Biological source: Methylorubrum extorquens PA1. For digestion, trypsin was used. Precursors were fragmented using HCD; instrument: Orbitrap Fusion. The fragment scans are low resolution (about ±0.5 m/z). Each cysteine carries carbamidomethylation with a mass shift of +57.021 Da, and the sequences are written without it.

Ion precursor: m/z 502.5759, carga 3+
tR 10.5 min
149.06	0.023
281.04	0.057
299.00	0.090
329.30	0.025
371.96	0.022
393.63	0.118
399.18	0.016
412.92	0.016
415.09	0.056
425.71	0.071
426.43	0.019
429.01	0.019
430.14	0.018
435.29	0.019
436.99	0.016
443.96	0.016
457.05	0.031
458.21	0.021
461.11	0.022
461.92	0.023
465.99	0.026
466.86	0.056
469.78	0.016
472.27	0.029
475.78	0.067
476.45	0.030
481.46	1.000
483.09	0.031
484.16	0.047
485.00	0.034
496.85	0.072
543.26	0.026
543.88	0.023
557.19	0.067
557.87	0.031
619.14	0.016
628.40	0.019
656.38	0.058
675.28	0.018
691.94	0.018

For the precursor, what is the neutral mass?
1504.706 Da, found by subtracting 1.00728 from the m/z and multiplying the difference by 3.

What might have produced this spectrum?
  RLEQEGREDM[Oxidation]AR - confident, 98%

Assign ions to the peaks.
425.71: y_7²⁺
481.46: y_8-H2O²⁺
656.38: b_5

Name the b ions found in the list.
b5.